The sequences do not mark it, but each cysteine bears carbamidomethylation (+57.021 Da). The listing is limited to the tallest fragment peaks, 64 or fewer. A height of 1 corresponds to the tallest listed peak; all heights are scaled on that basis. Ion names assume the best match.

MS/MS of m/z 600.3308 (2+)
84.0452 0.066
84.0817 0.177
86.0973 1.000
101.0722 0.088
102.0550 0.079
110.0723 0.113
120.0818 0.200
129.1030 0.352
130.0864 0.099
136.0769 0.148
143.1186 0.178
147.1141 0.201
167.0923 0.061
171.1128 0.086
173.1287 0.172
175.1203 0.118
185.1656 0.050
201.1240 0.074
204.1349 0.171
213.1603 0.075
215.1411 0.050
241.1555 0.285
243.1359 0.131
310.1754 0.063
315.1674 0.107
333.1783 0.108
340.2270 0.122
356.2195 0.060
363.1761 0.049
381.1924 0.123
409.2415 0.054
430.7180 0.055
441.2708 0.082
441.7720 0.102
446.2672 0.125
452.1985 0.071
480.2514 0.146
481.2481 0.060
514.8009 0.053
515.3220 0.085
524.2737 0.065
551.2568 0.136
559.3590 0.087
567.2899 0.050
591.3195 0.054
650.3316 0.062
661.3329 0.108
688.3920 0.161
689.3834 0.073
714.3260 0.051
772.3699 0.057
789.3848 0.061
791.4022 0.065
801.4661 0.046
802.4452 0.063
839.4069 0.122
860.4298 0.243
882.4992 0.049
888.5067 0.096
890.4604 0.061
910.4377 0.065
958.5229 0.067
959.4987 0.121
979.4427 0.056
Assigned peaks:
| m/z | ion |
|---|---|
| 147.1141 | y1 +K |
| 310.1754 | y2 +Y |
| 409.2415 | y3 +V |
| 524.2737 | y4 +D |
| 661.3329 | y5 +H |
| 789.3848 | y6 +Q |
| 860.4298 | y7 +A |
| 430.7180 | y7²⁺ |
| 959.4987 | y8 +V |
| 480.2514 | y8²⁺ |
| 241.1555 | b2 +[Formyl]-VL |
| 340.2270 | b3 +V |
| 791.4022 | b7 |
| 890.4604 | b8 +V |
| 129.1030 | y1-H2O |
| 130.0864 | y1-NH3 |
| 772.3699 | y6-NH3 |
| 213.1603 | a2 |
| 591.3195 | prec-H2O²⁺ |
| 143.1186 | internal VA-CO |
| 171.1128 | internal VA |
| 84.0452 | imm Q-NH3 |
| 84.0817 | imm K-NH3 |
| 86.0973 | imm L/I |
| 101.0722 | imm Q |
| 110.0723 | imm H |
| 136.0769 | imm Y |
Proposed sequence: [Formyl]-VLVAQHDVYK (0.80) or something else (0.20)

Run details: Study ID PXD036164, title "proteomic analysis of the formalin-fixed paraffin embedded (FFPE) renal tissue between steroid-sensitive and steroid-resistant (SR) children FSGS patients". Biological source: Homo sapiens. Experimental condition: material: kidney biopsy, formalin-fixed paraffin-embedded; clinical group: focal segmental glomerulosclerosis (children). Protein cleavage by trypsin. Which instrument and fragmentation? Q Exactive HF and HCD.